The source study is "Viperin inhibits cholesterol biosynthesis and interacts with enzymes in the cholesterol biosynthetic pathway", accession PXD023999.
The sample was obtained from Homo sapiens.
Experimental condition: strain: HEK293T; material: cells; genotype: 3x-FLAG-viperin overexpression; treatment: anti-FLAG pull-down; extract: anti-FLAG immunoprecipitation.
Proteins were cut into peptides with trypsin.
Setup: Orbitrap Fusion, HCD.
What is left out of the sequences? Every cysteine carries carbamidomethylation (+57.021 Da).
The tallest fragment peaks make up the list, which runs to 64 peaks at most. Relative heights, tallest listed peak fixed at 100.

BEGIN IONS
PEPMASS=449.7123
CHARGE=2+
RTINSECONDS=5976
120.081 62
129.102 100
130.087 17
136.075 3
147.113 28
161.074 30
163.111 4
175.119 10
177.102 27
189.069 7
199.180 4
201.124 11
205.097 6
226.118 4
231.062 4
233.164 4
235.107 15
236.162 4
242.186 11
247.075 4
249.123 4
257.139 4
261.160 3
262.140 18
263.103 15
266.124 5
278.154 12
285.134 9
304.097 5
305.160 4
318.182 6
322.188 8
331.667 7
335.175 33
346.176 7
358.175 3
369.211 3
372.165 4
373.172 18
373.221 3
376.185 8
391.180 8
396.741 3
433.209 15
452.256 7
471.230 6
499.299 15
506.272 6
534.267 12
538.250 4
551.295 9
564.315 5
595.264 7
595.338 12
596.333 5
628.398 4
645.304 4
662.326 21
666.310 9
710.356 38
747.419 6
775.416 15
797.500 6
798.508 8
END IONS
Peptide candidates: {"GMDFLGMK": "98%"}
Error: +1.3 ppm
Share of listed intensity explained: 48%
Backbone bonds with an ion: 5 of 7
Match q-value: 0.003
Protein: Dihydroxyacetone phosphate acyltransferase (GNPAT, O15228)
Location: 188-195
Taxon: Homo sapiens
Observed mass: 897.410 Da
Cleavage: one end was not made by the enzyme
Order not fixed by the main ion series: G1-M2, F4-L5
Peak annotations:
y1 +K: 147.113
y2 +M: 278.154
y3 +G: 335.175
y6 +DFL: 710.356
b2 +GM: 189.069
b3 +D: 304.097
y1-H2O: 129.102
y1-NH3: 130.087
a2: 161.074
int. FLG: 318.182
int. DFL: 376.185
int. DFLG: 433.209
immonium F: 120.081